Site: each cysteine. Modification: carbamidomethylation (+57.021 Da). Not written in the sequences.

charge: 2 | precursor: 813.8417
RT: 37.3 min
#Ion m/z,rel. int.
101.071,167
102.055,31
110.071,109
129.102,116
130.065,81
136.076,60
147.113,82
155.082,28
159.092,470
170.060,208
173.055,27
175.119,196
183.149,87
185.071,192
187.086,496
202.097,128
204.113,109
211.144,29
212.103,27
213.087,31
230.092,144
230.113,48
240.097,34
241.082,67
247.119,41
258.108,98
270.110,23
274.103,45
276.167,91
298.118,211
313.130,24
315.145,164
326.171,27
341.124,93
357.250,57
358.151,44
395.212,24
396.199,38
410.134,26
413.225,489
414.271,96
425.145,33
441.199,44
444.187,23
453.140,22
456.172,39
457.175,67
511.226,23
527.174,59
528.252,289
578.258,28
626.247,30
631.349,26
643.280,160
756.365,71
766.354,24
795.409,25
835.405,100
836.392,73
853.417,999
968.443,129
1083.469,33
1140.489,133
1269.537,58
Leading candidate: (carb)-WQEGDDPLDDHTR
Posterior probability: 0.99
Modified residues: carbamylation on the N-terminus
Calculated monoisotopic mass: 1625.6706 Da
Precursor error: -1.1 ppm
From protein: Baculoviral IAP repeat-containing protein 1 (NAIP, Q13075)
Position in protein: 325-337
Organism: Homo sapiens
Observed mass: 1625.669 Da
Order not fixed by the main ion series: none
Annotated peaks: y7 at 853.417 | y3 at 413.225 | Imm-W at 159.092 | y4 at 528.252 | y1 at 175.119 | Imm-Q at 101.071 | y5 at 643.280 | b1 at 230.092 | y10 at 1140.489 | y8 at 968.443 | a1 at 202.097 | Imm-H at 110.071 | y7-H2O at 835.405 | internal QE at 258.108 | b2-NH3 at 341.124 | y2 at 276.167 | internal PL-CO at 183.149 | y7-NH3 at 836.392 | y6 at 756.365 | y11 at 1269.537 | internal QE-CO at 230.113 | b2 at 358.151 | internal DDPL at 441.199 | y3-NH3 at 396.199 | internal QE-H2O at 240.097 | y9 at 1083.469 | internal DP at 213.087 | Imm-E at 102.055 | y5-NH3 at 626.247 | internal PL at 211.144 | internal PLDDH at 578.258 | internal GD at 173.055 | internal DPL at 326.171 | y3-H2O at 395.212 | y4-NH3 at 511.226

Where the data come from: The biological material was derived from Homo sapiens. Experimental condition: clinical group: histologically normal; time: adult; material: monocytes; extract: basic reversed-phase peptide fractionation; method: basic reversed-phase fractionation, LTQ Orbitrap Velos; fraction: 08. Protease: trypsin. The technique used to fragment the peptides was HCD.